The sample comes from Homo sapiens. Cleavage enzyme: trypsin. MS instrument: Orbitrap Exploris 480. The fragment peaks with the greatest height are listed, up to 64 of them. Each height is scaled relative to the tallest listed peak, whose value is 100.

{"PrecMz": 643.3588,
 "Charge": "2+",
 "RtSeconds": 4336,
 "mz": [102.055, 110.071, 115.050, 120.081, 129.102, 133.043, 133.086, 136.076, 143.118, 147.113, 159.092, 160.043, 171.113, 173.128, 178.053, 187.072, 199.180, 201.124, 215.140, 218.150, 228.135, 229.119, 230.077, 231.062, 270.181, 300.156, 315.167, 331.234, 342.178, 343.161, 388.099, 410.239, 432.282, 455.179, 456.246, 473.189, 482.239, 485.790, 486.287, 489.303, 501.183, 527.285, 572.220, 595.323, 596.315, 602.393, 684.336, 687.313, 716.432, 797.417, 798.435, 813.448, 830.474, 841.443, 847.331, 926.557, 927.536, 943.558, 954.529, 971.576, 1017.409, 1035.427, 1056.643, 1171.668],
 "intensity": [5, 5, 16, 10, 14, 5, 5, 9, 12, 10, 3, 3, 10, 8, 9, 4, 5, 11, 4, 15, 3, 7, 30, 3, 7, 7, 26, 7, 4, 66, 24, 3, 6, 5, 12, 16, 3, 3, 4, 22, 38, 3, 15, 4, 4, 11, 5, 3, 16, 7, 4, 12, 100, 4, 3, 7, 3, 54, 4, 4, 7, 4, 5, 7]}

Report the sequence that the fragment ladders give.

The precursor appears at m/z 643.3588 with charge 2+; its neutral mass is 1284.703 Da.

The y-ion series, read from the C-terminus, with a start of 19.018 (water plus a proton):
y1 147.113: +128.095 = K
y2 218.150: +71.037 = A
y3 331.234: +113.084 = L/I
y4 432.282: +101.048 = T
y5 489.303: +57.021 = G
y6 602.393: +113.090 = L/I
y7 716.432: +114.039 = N
y8 830.474: +114.042 = N
y9 943.558: +113.084 = L/I
y10 1056.643: +113.085 = L/I
y11 1171.668: +115.025 = D
From the final y ion to the whole peptide (MH+): 114.04 = maybe N, or G + G

Reading from the N-terminal end, the b series starts at a proton (1.007):
b(n) 115.050: +114.043 = maybe N, or G + G
b(n) 230.077: +115.027 = D
b(n) 343.161: +113.084 = L/I
b(n) 456.246: +113.085 = L/I
b(n) 684.336: +228.090 = tentatively M + P, or N + N, order unknown
b(n) 797.417: +113.081 = L/I

These steps get as far as (114.043 Da)DLLNNLGTLAK, leaving the gaps open. L = Leu or Ile.

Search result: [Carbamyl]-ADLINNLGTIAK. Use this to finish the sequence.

[Carbamyl]-A weighs 114.043, for the gap of 114.043.
The whole peptide comes to 1284.704 Da, against 1284.703 measured.

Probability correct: 90%
Assignments: [(115.050, "b1"), (129.102, "y1-H2O"), (143.118, "int(LG-CO)"), (147.113, "y1"), (171.113, "int(LG)"), (201.124, "y2-NH3"), (215.140, "int(TI)"), (218.150, "y2"), (228.135, "int(IN)"), (229.119, "int(DL)"), (230.077, "b2"), (315.167, "a3"), (331.234, "y3"), (342.178, "int(INN)"), (343.161, "b3"), (432.282, "y4"), (456.246, "b4"), (489.303, "y5"), (602.393, "y6"), (684.336, "b6"), (716.432, "y7"), (797.417, "b7"), (813.448, "y8-NH3"), (830.474, "y8"), (943.558, "y9"), (1056.643, "y10"), (1171.668, "y11")]